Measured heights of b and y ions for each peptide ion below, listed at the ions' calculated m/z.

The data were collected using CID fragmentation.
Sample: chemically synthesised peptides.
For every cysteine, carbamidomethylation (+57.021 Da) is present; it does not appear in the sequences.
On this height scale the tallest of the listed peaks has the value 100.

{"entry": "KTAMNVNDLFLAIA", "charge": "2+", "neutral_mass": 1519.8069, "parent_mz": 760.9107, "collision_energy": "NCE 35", "x": [432.2275,546.2704,567.7842,624.3263,645.3389,659.8448,716.3868,987.4928,1134.5612,1247.6453,1318.6824], "intensity": [2,1,1,6,11,100,90,3,5,6,10], "assignment": ["b4","b5","b10^2+","b11^2+","b6","b12^2+","b13^2+","b9","b10","b11","b12"]}

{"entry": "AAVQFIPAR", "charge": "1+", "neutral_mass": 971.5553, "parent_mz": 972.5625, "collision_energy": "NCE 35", "x": [343.2088,370.2085,456.2929,517.2769,603.3613,630.3610,727.4138,731.4199,798.4509,830.4883,901.5254], "intensity": [35,15,25,100,29,55,3,17,6,17,19], "assignment": ["y3","b4","y4","b5","y5","b6","b7","y6","b8","y7","y8"]}

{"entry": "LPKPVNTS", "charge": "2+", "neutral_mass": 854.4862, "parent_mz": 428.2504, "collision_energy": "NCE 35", "x": [207.0975,211.1441,321.1405,325.2052,339.2391,371.7083,375.7291,517.2617,535.3602,645.3566,649.4032,742.4094,750.4509], "intensity": [12,8,3,1,9,100,39,11,10,21,21,26,8], "assignment": ["y2","b2","y3","b6^2+","b3","y7^2+","b7^2+","y5","b5","y6","b6","y7","b7"]}

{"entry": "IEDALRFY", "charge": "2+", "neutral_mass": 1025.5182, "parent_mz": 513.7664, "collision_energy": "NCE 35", "x": [182.0812,243.1339,299.6710,329.1496,349.6952,358.1609,392.7030,423.2294,429.1980,457.2243,485.2507,542.2820,598.3348,669.3719,698.3832,784.3988,845.4516,913.4414], "intensity": [5,26,2,18,2,10,3,8,9,7,34,7,20,16,69,100,14,11], "assignment": ["y1","b2","y4^2+","y2","b6^2+","b3","y6^2+","b7^2+","b4","y7^2+","y3","b5","y4","y5","b6","y6","b7","y7"]}